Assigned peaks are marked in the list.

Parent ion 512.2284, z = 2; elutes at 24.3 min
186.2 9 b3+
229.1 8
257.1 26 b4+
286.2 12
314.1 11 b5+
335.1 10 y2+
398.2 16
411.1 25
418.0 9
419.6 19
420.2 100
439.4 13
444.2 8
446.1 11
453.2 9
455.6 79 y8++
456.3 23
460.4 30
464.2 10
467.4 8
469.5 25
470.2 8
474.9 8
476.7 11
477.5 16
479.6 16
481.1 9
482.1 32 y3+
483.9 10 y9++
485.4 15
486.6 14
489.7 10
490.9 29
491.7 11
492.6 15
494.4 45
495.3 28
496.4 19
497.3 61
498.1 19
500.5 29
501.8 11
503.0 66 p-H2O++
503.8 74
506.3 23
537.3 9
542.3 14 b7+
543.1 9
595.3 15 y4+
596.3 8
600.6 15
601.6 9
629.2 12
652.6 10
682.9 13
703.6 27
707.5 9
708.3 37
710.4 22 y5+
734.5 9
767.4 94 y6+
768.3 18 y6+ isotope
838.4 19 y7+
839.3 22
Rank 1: GGAAGDLM[+15.9949]C[+57.0215]R
Assignment confidence: high, 99%
Precursor error: +14.5 ppm
Share of listed intensity explained: 30%
Cleavages seen: 8 of 9
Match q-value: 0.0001
Neutral mass: 1022.442 Da
Order not fixed by the main ion series: C9-R10

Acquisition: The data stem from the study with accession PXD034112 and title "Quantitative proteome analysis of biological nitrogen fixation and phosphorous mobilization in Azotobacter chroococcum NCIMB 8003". Cells washed in phosphate buffer, sonicated, proteins precipitated with 2D Clean-Up kit, resuspended in urea buffer; label-free LC-MS/MS on Orbitrap Fusion. The sample was digested using trypsin. Spectra from Orbitrap Fusion, fragmentation method CID. Low-resolution MS/MS; allow 0.5 m/z on fragment masses.